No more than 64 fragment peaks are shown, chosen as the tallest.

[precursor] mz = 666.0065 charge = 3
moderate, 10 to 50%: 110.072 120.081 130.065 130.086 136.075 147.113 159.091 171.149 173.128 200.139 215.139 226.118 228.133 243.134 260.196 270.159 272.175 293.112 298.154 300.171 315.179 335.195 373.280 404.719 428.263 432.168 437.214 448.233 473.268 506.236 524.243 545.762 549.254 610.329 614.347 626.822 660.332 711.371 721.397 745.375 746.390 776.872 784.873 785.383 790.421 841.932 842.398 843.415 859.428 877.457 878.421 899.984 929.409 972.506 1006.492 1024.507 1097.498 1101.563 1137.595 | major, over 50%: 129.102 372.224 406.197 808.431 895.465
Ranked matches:
  KWIWMNLESPTHTPQK [very high, 99%]
Modifications: none; Explained intensity: 68%; Source protein: 4-galactosyl-N-acetylglucosaminide 3-alpha-L-fucosyltransferase 9 (FUT9, Q9Y231); Precursor neutral mass: 1994.998 Da; Residues the ladder does not order: K1-W2, P14-Q15
Fragment assignments: 110.072 imm. H, 129.102 y1-H2O, 130.086 y1-NH3, 147.113 y1, 159.091 imm. W, 215.139 internal-LE-CO, 226.118 internal-PQ, 228.133 y4-H2O++, 243.134 internal-LE, 272.175 internal-WI-CO, 298.154 b2-NH3, 300.171 internal-WI, 315.179 b2, 372.224 y3, 404.719 y7++, 428.263 b3, 432.168 internal-WMN, 437.214 internal-PTHT, 448.233 y8++, 473.268 y4, 610.329 y5, 614.347 b4, 660.332 parent-NH3+++, 711.371 y6, 745.375 b5, 784.873 y13++, 790.421 y7-H2O, 808.431 y7, 842.398 b6-NH3, 859.428 b6, 877.457 y8-H2O, 878.421 y8-NH3, 895.465 y8, 972.506 b7, 1006.492 y9-H2O, 1024.507 y9, 1101.563 b8, 1137.595 y10

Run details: The analysed material came from Homo sapiens. Precursors were fragmented using HCD.